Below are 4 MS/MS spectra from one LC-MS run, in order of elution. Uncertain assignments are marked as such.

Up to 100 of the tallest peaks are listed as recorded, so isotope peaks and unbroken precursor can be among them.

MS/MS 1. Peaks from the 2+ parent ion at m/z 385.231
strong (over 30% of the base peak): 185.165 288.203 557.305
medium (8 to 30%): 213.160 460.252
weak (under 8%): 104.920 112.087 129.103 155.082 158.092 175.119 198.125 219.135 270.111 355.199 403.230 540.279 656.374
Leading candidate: IVPGDLR
Confidence: 0.90
Modified residues: none | Calculated mass: 768.4494 Da | Explained intensity: 99% | Backbone bonds with an ion: 6 of 6 | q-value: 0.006
Peaks accounted for: y5 = 557.305 | y2 = 288.203 | a2 = 185.165 | y4 = 460.252 | b2 = 213.160 | int. PGD = 270.111 | y1 = 175.119 | y5-NH3 = 540.279 | y3 = 403.230 | int. PG = 155.082 | y6 = 656.374 | y1-NH3 = 158.092 | immonium R-NH3 = 112.087

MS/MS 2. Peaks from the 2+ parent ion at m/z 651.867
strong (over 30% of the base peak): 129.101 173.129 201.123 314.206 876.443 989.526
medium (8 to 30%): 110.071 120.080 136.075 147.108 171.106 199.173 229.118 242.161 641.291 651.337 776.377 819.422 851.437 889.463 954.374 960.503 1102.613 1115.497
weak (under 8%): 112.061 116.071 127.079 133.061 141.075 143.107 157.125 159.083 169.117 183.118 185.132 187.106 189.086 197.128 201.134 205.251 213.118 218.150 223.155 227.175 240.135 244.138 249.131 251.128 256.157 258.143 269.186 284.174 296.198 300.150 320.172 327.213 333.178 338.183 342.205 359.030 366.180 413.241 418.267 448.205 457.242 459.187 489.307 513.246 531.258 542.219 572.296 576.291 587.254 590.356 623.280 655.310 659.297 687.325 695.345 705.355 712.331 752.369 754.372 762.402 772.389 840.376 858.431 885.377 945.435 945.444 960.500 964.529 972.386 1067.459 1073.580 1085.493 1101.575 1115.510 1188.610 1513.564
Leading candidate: not identified

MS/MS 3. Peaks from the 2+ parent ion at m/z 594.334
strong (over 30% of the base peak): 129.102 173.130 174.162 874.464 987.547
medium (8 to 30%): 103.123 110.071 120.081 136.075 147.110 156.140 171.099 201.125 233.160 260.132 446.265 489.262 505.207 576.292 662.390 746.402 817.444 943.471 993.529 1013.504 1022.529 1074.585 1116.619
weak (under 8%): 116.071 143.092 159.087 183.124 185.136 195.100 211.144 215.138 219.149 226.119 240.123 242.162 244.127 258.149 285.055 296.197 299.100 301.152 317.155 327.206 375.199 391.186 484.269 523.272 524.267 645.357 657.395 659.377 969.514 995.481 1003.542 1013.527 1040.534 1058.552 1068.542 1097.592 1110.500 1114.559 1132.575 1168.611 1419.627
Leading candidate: unidentified

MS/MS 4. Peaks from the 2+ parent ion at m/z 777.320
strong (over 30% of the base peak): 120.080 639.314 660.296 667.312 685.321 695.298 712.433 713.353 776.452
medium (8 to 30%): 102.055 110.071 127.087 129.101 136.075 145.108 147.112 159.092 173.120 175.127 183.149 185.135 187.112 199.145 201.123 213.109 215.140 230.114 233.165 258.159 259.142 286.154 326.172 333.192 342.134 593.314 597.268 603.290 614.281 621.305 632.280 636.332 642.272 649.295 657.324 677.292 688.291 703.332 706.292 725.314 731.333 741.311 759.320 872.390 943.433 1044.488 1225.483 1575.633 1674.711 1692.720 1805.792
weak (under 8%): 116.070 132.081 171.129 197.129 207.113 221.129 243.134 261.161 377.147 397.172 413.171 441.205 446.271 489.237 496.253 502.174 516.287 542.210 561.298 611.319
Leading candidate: not identified

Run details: Digestion: trypsin.